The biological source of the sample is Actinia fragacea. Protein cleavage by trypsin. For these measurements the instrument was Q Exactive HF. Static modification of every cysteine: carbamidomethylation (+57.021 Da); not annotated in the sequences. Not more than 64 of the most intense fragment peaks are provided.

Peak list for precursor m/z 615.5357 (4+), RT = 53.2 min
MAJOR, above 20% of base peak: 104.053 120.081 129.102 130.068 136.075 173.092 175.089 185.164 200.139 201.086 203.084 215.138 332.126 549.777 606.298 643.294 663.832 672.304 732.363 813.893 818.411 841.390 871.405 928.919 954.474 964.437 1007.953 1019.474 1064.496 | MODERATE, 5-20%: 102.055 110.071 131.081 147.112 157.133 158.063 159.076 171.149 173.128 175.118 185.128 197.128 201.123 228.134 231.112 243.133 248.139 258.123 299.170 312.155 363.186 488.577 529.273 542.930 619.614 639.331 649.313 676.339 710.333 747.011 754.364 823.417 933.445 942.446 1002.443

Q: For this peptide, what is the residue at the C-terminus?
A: Arginine, symbol R.

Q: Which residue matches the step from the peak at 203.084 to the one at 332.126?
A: Measured gap 129.042 versus residue mass 129.043: a match to glutamate (E).

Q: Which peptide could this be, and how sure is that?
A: MAELSADDYHLDRPLYYACR
Posterior probability: 99%

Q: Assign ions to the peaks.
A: 175.118 = y1; 942.446 = y7; 549.777 = y8²⁺; 663.832 = y10²⁺; 732.363 = y11²⁺; 488.577 = y11³⁺; 813.893 = y12²⁺; 542.930 = y12³⁺; 871.405 = y13²⁺; 928.919 = y14²⁺; 619.614 = y14³⁺; 964.437 = y15²⁺; 643.294 = y15³⁺; 1007.953 = y16²⁺; 672.304 = y16³⁺; 1064.496 = y17²⁺; 203.084 = b2; 332.126 = b3; 175.089 = a2; 131.081 = internal SA-CO; 159.076 = internal SA; 173.092 = internal AE-CO; 173.128 = internal LS-CO; 201.086 = internal AE; 201.123 = internal LS; 215.138 = internal EL-CO; 243.133 = internal EL; 102.055 = immonium E; 104.053 = immonium M; 110.071 = immonium H; 136.075 = immonium Y